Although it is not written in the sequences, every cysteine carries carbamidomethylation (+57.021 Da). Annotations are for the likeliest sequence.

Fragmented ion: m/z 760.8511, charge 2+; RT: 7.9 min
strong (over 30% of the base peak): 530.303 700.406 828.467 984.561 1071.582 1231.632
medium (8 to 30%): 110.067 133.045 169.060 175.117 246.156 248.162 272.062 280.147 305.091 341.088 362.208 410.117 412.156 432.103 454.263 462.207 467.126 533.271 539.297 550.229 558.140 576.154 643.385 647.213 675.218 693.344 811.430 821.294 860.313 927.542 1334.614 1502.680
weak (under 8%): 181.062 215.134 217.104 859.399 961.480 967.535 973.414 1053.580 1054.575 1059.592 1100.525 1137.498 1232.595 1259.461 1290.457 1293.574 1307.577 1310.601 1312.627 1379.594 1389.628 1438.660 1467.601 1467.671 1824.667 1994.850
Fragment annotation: 175.117 is y1 | 246.156 is y2 | 530.303 is y5 | 643.385 is y6 | 700.406 is y7 | 828.467 is y8 | 927.542 is y9 | 984.561 is y10 | 1071.582 is y11 | 1231.632 is y12 | 821.294 is b7 | 811.430 is y8-NH3 | 967.535 is y10-NH3 | 1053.580 is y11-H2O | 1054.575 is y11-NH3 | 432.103 is b3-H2O | 576.154 is b5-H2O | 675.218 is b6-H2O | 860.313 is b8-H2O | 305.091 is int CSG
Rank 1: ECCSGVQGLNGLAR (prob. 99%)
Calculated monoisotopic mass: 1519.6871 Da
Precursor error: +0.3 ppm
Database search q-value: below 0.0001

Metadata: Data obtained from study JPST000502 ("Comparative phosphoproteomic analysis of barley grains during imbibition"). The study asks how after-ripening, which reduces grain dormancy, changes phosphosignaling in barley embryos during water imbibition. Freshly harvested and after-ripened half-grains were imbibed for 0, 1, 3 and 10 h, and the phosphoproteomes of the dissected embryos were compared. Experimental condition: organism: Hordeum vulgare; strain: Golden Promise; material: embryo; extract: phosphopeptide enrichment (HAMMOC, titania). The proteins were cleaved with trypsin. Acquisition instrument: TripleTOF 5600.